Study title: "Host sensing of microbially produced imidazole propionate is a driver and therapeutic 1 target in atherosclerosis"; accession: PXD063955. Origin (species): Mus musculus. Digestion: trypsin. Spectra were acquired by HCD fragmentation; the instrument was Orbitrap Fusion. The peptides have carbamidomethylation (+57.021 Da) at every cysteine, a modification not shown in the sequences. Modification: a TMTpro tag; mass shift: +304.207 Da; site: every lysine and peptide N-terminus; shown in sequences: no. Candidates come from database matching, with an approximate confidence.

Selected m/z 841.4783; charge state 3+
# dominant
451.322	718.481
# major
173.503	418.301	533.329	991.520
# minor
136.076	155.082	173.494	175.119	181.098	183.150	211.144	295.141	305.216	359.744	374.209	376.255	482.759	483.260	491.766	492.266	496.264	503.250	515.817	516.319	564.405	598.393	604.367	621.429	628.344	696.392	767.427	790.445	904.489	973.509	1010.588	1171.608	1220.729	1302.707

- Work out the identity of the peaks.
  y(4) 718.481, y(1) 451.322, b(6) 991.520, b(2) 533.329, b(1) 418.301, int LP 211.144, int LP-CO 183.150, b(5) 904.489, b(4) 790.445, b(3) 604.367, y(3) 621.429, y(4)++ 359.744, immonium Y 136.076, y(8) 1220.729, b(8)-H2O 1171.608, int PIYE 503.250, b(9) 1302.707, intact tag 305.216, y(2) 564.405, int PIY 374.209, y(6) 1010.588, int PG 155.082, b(6)-H2O 973.509

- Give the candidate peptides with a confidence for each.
  IN[Deamidated]AWNSPTLPIYEPGLK
Confidence: very strong, 99%

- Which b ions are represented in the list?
  b1, b2, b3, b4, b5, b6 and b9.

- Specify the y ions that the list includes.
  y1, y2, y3, y4, y6 and y8.